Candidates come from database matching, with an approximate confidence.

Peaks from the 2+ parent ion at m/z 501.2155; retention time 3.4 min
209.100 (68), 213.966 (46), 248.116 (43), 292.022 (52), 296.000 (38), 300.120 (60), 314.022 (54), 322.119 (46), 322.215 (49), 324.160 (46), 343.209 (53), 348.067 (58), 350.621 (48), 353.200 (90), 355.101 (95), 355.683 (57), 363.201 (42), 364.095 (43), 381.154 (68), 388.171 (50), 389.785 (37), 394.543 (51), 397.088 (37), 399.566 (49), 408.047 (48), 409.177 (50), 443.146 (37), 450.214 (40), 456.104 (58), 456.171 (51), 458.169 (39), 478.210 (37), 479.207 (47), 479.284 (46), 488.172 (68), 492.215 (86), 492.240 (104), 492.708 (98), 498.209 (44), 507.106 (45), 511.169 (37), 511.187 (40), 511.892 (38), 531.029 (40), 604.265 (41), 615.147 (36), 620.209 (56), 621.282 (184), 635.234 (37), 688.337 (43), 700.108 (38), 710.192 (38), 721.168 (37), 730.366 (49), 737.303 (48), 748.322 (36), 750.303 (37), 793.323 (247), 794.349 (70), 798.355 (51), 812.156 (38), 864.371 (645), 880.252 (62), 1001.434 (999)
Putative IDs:
#1 HAGDEETSR [almost certain, 99%]
PTMs: none | Chemical formula: C38H60N14O18 | Monoisotopic mass: 1000.4210 Da | Precursor mass error: -4.5 ppm | Cleavages seen: 5 of 8 | Taxon: Caulobacter vibrioides | Precursor neutral mass: 1000.416 Da | Order taken from the database: G3-D4, T7-R9
Fragment ions: b2 (209.100), b3-H2O (248.116), y3 (363.201), b4 (381.154), y7-H2O^2 (388.171), precursor-H2O^2 (492.215), y4 (492.240), precursor-NH3^2 (492.708), y5-NH3 (604.265), y5 (621.282), y7 (793.323), y8 (864.371)

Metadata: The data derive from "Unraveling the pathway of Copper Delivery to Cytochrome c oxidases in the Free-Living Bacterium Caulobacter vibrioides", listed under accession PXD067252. The sample originates from Caulobacter vibrioides NA1000. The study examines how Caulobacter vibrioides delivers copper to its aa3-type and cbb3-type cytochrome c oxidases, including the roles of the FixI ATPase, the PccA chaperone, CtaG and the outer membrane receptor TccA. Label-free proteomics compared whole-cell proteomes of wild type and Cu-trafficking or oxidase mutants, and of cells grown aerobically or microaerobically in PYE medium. Sample conditions: strain: NA1000; material: whole cells. Peptides were produced with trypsin as the protease. Acquired on timsTOF Pro.